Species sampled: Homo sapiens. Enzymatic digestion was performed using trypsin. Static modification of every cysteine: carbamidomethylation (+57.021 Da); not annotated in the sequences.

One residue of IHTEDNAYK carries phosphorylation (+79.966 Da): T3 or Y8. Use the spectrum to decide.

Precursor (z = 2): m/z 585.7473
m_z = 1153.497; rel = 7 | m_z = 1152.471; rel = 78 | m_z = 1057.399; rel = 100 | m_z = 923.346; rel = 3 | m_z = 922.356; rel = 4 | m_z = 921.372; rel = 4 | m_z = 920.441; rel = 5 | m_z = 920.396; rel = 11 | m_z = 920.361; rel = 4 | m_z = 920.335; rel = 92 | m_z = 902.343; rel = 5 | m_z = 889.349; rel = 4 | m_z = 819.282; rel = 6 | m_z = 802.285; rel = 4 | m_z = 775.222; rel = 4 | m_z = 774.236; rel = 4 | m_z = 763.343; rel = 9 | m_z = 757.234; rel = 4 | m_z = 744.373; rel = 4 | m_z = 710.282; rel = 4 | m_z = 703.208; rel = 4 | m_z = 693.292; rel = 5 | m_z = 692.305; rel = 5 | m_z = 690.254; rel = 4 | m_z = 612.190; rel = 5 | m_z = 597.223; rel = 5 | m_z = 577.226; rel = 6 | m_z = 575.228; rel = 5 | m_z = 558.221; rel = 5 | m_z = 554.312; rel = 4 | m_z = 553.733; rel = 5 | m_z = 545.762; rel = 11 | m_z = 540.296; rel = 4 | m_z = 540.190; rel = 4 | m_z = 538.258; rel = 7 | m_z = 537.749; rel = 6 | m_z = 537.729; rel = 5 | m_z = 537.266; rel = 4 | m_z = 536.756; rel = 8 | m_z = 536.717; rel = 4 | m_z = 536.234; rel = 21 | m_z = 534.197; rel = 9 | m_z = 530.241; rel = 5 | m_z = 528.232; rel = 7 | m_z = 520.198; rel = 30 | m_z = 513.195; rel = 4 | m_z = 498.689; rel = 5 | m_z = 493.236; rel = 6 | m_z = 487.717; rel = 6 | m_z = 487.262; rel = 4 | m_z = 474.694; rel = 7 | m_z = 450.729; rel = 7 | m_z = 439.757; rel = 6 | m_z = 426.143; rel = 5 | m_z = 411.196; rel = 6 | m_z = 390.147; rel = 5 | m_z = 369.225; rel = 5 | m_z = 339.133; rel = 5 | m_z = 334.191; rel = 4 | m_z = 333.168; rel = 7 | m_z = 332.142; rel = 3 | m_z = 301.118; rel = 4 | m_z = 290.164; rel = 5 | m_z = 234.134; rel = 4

With the modification on Y8 there is a fit to y2 at 390.147, y4 at 575.228 and y6 at 819.282; with it on T3 there is not. The site of modification is Y8; the peptide is IHTEDNAY[+79.9663]K.

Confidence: very high
Peaks accounted for:
334.191	b3-H2O
390.147	y2
520.198	y8-H2O(2+)
536.756	precursor-H3PO4(2+)
575.228	y4
577.226	precursor-NH3(2+)
690.254	y5
692.305	b6-H2O
693.292	b6-NH3
763.343	b7-H2O
819.282	y6
902.343	y7-H2O
920.335	y7
1057.399	y8